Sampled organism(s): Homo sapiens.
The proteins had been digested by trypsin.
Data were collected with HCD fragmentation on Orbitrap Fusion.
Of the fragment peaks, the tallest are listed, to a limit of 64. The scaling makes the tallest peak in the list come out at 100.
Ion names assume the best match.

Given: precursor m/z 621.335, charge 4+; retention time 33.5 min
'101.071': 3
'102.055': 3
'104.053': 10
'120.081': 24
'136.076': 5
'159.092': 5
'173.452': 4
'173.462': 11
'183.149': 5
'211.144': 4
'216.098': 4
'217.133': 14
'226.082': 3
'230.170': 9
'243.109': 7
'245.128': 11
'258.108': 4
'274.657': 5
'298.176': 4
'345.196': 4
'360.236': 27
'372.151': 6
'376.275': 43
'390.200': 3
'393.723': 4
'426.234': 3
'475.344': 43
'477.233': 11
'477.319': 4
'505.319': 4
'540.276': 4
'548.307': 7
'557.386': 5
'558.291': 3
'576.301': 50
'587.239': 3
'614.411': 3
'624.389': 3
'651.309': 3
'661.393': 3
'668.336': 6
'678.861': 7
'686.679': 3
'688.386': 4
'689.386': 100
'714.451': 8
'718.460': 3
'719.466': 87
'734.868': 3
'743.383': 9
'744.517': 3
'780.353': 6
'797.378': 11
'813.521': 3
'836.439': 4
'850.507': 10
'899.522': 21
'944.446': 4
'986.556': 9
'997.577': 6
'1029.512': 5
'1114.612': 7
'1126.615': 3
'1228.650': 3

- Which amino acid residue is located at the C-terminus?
  Lysine, symbol K.

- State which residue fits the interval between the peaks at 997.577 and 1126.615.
  The two peaks differ by 129.038; this matches glutamate (E), residue mass 129.043.

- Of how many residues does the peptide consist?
  The peptide has 17 residues.

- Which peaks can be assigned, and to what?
  Q immonium	101.071
E immonium	102.055
M immonium	104.053
F immonium	120.081
int LP-CO	183.149
int LP	211.144
int SQ	216.098
int PF-CO	217.133
whole tag	230.170
int QN	243.109
int PF	245.128
int QE	258.108
int PLS	298.176
y4++	360.236
int NQE	372.151
y1	376.275
b1	390.200
int PLSQ	426.234
y2	475.344
b2	477.233
int PLSQN	540.276
a3	548.307
b3-H2O	558.291
b3	576.301
a4	661.393
int PLSQNQ	668.336
b4	689.386
y4	719.466
y5	850.507
b6	899.522
b7	986.556
y6	997.577
b8	1114.612
y7	1126.615
b9	1228.650

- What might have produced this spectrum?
    [+229.1629]-C[+57.0215]SVLPLSQNQEFMPFVK[+229.1629] - 99%

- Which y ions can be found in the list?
  y1, y2, y4, y5, y6 and y7.

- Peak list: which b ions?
  b1, b2, b3, b4, b6, b7, b8 and b9.